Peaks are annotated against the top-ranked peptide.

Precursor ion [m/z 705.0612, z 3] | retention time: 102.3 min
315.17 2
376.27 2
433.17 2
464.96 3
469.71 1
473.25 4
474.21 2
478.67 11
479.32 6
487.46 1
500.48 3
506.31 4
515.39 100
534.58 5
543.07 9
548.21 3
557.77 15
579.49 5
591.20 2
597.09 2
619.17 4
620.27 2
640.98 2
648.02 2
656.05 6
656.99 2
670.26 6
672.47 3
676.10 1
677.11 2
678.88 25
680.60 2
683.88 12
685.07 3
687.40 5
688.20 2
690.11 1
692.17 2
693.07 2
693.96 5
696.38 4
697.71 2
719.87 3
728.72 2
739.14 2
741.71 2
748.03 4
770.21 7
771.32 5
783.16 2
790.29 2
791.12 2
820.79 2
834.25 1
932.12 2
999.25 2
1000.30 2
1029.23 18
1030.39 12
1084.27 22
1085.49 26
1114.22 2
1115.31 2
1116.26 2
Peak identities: y2 +GK(+229.16) = 433.17, y3 +N(+0.98) = 548.21, y4 +A = 619.17, y8 = 1029.23, y8^2 = 515.39, b4 = 656.05, b5 +N = 770.21, b6^2 +W = 478.67, b7 +Q = 1084.27, b7^2 = 543.07, b8^2 +P = 591.20, b10^2 +PS = 683.88, b12^2 +EA = 783.16, y4 M+1 = 620.27, b4 M+1 = 656.99, y8 M+1 = 1030.39
Proposed peptide: (+229.16)-TIIVNWQPPSEAN(+0.98)GK(+229.16) - confident
Modifications: a TMT 6/10/11-plex tag on the N-terminus, deamidation on N13 and a TMT 6/10/11-plex tag on K15
Elemental formula: C90[13C]8H155N21[15N]2O28
Explained intensity: 54%

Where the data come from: Origin (species): Mus musculus. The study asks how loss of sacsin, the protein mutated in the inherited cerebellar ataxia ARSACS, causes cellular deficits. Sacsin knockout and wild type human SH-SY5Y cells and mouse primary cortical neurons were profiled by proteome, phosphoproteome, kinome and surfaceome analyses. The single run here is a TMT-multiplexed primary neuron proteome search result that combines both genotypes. The enzyme used for digestion was trypsin. Precursor fragmentation: CID. Expect fragment mass errors of up to 0.5 m/z.